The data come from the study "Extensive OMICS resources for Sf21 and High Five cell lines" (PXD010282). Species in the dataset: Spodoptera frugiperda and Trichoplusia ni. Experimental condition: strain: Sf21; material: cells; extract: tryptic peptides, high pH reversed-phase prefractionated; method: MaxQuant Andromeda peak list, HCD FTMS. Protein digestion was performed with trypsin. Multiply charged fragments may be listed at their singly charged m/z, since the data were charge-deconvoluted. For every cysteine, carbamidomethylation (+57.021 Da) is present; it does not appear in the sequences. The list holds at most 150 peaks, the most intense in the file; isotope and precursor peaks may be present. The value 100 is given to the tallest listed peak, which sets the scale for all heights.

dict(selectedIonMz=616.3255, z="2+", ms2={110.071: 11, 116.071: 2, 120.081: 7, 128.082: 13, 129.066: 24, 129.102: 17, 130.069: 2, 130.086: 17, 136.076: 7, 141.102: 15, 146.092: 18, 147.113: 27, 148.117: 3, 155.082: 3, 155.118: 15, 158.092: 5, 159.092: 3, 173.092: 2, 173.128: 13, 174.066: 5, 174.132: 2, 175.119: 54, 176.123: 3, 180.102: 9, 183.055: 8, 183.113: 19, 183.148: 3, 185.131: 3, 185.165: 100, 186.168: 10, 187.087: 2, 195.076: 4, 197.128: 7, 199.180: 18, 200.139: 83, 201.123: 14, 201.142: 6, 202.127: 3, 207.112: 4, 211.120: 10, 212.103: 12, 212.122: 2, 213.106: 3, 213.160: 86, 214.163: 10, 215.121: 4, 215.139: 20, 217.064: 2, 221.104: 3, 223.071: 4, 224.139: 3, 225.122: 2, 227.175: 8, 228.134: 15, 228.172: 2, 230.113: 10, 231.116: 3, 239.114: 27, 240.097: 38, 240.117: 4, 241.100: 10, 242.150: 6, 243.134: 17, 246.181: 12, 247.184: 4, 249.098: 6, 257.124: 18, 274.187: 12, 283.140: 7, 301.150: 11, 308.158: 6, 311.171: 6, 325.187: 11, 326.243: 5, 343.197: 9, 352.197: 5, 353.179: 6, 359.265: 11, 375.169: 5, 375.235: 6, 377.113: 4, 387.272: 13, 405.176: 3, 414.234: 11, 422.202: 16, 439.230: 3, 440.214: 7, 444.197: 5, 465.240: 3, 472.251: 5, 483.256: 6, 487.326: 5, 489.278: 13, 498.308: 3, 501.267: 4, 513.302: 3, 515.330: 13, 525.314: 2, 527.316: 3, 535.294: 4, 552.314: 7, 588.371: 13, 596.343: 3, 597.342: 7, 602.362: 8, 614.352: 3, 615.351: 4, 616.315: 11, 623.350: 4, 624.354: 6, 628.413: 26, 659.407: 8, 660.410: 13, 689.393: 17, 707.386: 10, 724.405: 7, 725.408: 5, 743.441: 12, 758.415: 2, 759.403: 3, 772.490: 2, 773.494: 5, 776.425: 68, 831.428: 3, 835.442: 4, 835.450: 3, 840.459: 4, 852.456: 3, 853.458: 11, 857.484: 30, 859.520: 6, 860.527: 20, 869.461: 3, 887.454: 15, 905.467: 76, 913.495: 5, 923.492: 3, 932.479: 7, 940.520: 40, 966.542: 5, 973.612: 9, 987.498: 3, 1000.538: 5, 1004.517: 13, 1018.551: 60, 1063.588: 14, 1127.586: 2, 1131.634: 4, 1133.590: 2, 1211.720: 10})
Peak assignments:
y1: 175.119
y2: 274.187
y3: 387.272
y4: 515.330
y5: 628.413
y6: 743.441
y7: 857.484
y8: 1004.517
b2: 228.134
b3: 375.169
y1-NH3: 158.092
y4-NH3: 498.308
y7-NH3: 840.459
y8-CH4SO: 940.520
y8-NH3: 987.498
b3-CH4SO: 311.171
a2: 200.139
y1 isotope: 176.123
a2 isotope: 201.142
Peptide candidates:
- NIM[Oxidation]NDLQLVR: 0.99
Modifications: oxidation on M3
Elemental formula: C51H90N16O17S
Calculated mass: 1230.6391 Da
Precursor error: -2.1 ppm
Cleavages seen: 8 of 9
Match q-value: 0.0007
Precursor neutral mass: 1230.636 Da
Residues the ladder does not order: N1-I2